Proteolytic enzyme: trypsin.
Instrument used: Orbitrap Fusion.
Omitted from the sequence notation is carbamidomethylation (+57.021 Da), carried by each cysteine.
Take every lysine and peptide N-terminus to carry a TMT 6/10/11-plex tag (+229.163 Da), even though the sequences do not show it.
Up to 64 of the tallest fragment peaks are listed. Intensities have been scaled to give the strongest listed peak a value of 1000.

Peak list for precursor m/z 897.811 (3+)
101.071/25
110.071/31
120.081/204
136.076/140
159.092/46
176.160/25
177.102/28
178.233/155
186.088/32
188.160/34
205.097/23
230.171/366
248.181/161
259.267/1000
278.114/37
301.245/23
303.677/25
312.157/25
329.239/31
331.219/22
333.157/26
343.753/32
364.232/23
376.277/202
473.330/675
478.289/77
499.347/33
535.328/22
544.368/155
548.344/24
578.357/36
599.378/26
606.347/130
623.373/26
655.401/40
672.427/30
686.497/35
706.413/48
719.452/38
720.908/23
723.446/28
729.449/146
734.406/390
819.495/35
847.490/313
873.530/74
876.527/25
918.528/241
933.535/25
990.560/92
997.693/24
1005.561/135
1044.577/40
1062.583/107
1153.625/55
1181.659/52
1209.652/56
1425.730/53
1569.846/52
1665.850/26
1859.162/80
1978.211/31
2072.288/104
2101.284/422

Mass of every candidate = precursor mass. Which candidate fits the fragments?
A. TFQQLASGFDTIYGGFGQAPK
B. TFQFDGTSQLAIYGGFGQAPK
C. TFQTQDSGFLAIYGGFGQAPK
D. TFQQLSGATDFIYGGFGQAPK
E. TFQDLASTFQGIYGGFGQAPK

Choice A (TFQQLASGFDTIYGGFGQAPK). b and y ions matched in the spectrum: 18 for A, 13 for B, 13 for C, 16 for D and 13 for E.

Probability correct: 99%
Fragment annotation:
473.33 → y2+
734.41 → b4+
230.17 → cleaved tag
847.49 → b5+
918.53 → b6+
120.08 → immonium F
376.28 → y1+
544.37 → y3+
729.45 → y5+
136.08 → immonium Y
1005.56 → b7+
606.35 → b3+
1062.58 → b8+
990.56 → y8+
478.29 → b2+
1209.65 → b9+
1153.63 → y9+
1425.73 → b11+
1181.66 → a9+
706.41 → a4+
655.40 → y4-NH3+
1044.58 → b8-H2O+
278.11 → int. YGG
578.36 → a3+
819.50 → a5+
186.09 → int. GQ
672.43 → y4+
177.10 → int. GF-CO
333.16 → int. FGQ
933.54 → y7+
101.07 → immonium Q
205.10 → int. GF
331.22 → b1+